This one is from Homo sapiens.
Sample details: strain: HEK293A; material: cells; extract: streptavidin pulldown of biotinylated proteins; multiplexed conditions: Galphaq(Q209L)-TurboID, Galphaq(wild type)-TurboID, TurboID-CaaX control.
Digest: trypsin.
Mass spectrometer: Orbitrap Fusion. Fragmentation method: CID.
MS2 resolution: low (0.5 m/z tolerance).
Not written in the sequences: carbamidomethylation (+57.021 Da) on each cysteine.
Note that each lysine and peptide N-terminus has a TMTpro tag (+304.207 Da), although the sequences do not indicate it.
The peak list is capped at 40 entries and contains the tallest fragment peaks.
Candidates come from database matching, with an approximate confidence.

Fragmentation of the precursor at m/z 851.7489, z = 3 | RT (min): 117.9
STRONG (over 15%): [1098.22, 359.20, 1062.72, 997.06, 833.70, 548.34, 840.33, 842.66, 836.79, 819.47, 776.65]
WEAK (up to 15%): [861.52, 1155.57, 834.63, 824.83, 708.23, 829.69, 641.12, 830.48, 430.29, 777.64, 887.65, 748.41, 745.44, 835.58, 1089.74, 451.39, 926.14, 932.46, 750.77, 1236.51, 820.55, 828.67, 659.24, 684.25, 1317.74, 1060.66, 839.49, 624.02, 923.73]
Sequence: TQDVLAQDAAGDNLEM[Oxidation]MAPSR (75%) or TQDVLAQDAAGDNLEMM[Oxidation]APSR (15%)
The doubt is over which residue is modified.
From protein: Centrosomal protein of 131 kDa (CEP131, Q9UPN4); Protein positions: 428-448; Species: Homo sapiens; Neutral mass: 2552.225 Da
Interpreted peaks (first sequence): 1098.22 b18++; 359.20 y3; 1062.72 b17++; 997.06 b16++; 861.52 b5; 708.23 y6; 430.29 y4; 748.41 b4; 745.44 b12++; 932.46 b6 or y8-H2O; 1236.51 y11; 659.24 b10++; 1317.74 b10; 1060.66 b7; 624.02 b9++; 923.73 b15++